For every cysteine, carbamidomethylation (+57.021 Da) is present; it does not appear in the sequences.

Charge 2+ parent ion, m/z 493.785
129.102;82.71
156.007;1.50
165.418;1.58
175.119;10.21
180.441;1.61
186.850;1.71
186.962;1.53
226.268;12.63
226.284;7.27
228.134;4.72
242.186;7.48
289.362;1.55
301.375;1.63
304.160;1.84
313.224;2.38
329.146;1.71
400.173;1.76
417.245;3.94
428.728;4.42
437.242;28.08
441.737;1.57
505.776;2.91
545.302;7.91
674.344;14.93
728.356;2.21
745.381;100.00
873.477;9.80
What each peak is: 175.119 [y1 +R], 304.160 [y2 +E], 417.245 [y3 +L], 545.302 [y4 +Q], 674.344 [y5 +E], 745.381 [y6 +A], 873.477 [y7 +K], 437.242 [y7 2+], 242.186 [b2 +LK], 313.224 [b3 +A], 728.356 [y6-NH3], 428.728 [y7-NH3 2+], 329.146 [internal AEQ]
Top hit: LKAEQLER (0.99)
Modified residues: none
Bonds covered: 7 of 7
Source protein: Kinesin motor domain-containing protein (CHLRE_13g588600v5, A0A2K3D0X3)
Location: 469-476
Neutral mass: 985.555 Da
Stretches of unproven order: none

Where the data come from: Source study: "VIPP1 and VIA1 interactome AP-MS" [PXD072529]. Species listed for the study: Synechocystis sp. PCC 6803 and Chlamydomonas reinhardtii. Recorded for this sample: extract: co-immunoprecipitation eluate, in-gel trypsin digest. Digested with trypsin. Fragmentation type: HCD.